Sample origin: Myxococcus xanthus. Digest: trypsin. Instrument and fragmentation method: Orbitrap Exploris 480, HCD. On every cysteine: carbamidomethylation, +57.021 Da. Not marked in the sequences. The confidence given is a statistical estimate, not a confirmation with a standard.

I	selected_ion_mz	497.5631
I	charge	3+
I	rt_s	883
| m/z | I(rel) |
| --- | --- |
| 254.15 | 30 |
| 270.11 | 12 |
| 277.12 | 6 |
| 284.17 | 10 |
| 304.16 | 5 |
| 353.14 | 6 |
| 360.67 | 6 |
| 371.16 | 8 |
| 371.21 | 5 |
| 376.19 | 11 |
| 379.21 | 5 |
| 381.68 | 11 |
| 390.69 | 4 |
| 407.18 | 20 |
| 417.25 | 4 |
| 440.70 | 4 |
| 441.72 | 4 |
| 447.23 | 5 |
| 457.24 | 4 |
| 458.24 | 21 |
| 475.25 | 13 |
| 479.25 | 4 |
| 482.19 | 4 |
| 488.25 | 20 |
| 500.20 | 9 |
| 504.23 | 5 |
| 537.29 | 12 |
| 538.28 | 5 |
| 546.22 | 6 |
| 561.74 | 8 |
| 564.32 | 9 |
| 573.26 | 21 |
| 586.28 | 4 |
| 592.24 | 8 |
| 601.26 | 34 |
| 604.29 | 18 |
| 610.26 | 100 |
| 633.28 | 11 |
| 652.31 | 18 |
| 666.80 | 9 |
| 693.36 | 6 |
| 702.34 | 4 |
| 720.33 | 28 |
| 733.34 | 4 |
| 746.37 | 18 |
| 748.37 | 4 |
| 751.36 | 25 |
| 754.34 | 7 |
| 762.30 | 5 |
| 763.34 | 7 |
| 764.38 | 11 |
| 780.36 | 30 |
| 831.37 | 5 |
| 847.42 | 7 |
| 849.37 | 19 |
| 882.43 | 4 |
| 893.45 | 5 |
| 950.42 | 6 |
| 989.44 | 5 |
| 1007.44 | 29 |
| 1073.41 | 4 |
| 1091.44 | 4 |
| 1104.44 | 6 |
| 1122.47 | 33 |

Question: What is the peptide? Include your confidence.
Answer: GTLPDGTEFDSSHK - high

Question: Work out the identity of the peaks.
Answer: 254.15 = b3-H2O, 270.11 = int(PDG), 277.12 = int(EF), 284.17 = y2, 360.67 = y6++, 371.16 = int(PDGT), 371.21 = y3, 407.18 = y11+++, 458.24 = y4, 500.20 = int(PDGTE), 504.23 = y9++, 561.74 = y10++, 573.26 = y5, 601.26 = y11-H2O++, 610.26 = y11++, 666.80 = y12++, 720.33 = y6, 849.37 = y7, 950.42 = y8, 989.44 = y9-H2O, 1007.44 = y9, 1122.47 = y10